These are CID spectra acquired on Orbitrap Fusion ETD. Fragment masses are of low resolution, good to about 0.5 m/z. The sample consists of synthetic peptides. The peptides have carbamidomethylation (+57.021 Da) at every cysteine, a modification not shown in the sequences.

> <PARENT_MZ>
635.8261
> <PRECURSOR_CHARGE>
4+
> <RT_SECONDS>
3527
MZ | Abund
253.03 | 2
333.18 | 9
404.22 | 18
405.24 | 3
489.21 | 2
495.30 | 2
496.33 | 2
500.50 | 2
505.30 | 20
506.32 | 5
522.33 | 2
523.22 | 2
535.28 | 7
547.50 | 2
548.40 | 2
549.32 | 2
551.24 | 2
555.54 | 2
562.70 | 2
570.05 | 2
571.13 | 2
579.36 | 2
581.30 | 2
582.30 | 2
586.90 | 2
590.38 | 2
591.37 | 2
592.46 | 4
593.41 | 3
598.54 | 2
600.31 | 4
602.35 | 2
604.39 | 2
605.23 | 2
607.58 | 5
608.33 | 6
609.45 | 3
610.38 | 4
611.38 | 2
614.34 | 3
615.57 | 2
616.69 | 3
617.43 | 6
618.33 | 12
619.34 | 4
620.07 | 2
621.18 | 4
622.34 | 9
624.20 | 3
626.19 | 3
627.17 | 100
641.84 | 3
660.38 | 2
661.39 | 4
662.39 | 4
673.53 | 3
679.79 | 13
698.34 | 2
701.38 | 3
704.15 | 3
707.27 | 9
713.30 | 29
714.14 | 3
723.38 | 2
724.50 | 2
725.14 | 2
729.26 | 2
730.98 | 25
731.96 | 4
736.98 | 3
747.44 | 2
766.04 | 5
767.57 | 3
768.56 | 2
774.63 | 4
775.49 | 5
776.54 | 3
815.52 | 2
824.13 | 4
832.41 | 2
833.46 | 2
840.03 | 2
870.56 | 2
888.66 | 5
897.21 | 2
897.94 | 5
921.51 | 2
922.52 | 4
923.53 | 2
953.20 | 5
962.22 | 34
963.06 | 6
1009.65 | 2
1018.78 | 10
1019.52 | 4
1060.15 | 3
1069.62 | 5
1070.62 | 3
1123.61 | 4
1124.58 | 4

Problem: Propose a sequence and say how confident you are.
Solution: EAMEWVIHKLNAEIEELTASAR
ID confidence: very high

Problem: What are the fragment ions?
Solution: 333.18 y3; 404.22 y4; 405.24 y4 isotope; 505.30 y5; 506.32 y5 isotope; 618.33 y6; 619.34 y6 isotope; 679.79 b17³⁺; 707.27 b18-H2O³⁺; 713.30 b18³⁺; 747.44 y7; 962.22 b16²⁺; 1018.78 b17²⁺

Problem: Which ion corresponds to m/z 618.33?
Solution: Assignment for m/z 618.33: y6, i.e. the last 6 residues (LTASAR), charge 1+.

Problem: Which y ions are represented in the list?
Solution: y3, y4, y5, y6 and y7.